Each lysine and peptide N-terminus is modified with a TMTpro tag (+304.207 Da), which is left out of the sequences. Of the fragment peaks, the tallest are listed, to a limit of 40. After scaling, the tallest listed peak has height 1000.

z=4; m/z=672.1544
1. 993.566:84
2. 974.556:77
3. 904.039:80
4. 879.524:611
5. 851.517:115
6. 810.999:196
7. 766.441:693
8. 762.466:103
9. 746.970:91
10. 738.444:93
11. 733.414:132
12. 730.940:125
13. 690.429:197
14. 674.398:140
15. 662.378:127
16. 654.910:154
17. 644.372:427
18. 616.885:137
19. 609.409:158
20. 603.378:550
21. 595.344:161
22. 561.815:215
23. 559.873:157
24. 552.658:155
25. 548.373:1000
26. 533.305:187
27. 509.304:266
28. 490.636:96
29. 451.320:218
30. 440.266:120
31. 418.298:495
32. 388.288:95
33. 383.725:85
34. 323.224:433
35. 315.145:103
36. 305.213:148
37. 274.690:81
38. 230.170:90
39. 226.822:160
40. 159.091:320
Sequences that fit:
1) IGQYLWGALANKDVPK | 99%
Mods: only the fixed ones
Chemical formula: C107[13C]21H204N24[15N]6O31
Precursor mass error: +1.8 ppm
Intensity explained: 61%
Species: Bdellovibrio bacteriovorus
Observed mass: 2684.588 Da
Order taken from the database: G2-Q3, G7-A8, N11-K12, D13-V14
Assigned peaks:
159.091 → imm W
274.690 → y2^2
305.213 → tag ion
315.145 → internal WGA
418.298 → b1
451.320 → y1
548.373 → y2
603.378 → b3
654.910 → y6^2
662.378 → internal NKD
690.429 → y7^2
733.414 → internal ANKD
738.444 → a4
746.970 → y8^2
762.466 → y4
766.441 → b4
810.999 → y10^2
879.524 → b5
904.039 → y11^2

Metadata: Sample origin: Bdellovibrio bacteriovorus HD100. Sample conditions: strain: HD100 and K-12 MG1655; material: cell pellet; genotype: wild type; medium: Ca/HEPES buffer. Proteolysis: trypsin. MS/MS acquired on Orbitrap Fusion Lumos.